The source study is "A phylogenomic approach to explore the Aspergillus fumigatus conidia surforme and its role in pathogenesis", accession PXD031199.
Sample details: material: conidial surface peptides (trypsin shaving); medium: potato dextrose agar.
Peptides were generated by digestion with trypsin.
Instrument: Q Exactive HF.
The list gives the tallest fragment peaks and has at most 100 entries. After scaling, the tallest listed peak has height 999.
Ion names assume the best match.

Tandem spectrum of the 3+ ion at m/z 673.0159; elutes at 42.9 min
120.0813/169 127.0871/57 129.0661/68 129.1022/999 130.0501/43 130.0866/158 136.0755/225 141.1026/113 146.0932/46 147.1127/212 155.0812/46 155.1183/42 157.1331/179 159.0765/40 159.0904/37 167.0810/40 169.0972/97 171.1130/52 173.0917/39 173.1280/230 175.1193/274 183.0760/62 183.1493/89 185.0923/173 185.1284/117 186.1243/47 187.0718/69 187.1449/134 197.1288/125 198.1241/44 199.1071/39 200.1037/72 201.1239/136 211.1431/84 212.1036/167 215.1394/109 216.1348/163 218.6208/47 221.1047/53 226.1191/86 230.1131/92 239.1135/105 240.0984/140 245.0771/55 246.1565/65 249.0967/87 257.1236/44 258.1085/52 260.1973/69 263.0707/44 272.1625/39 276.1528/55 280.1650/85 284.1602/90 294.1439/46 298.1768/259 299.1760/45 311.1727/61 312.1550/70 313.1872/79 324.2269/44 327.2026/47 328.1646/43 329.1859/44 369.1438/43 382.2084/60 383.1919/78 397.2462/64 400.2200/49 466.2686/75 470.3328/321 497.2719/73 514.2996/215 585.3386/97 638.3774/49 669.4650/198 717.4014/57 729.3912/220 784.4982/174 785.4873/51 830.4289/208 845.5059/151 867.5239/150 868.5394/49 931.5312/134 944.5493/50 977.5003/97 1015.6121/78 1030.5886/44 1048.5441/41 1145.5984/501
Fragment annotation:
175.1193 y1 +R
514.2996 y4 +PLE
585.3386 y5 +A
729.3912 y7 +GS
977.5003 y9 +FT
1048.5441 y10 +A
1145.5984 y11 +P
185.1284 b2 +LA
313.1872 b3 +Q
400.2200 y3-NH3
497.2719 y4-NH3
157.1331 a2
328.1646 internal-AQQ
120.0813 imm F
Possible sequences:
* LAQQESSKPAFTGSAPLER 0.99
Modifications: none
Theoretical neutral mass: 2016.0276 Da
Precursor mass error: -0.9 ppm
Bond coverage: 9 of 18
Observed mass: 2016.026 Da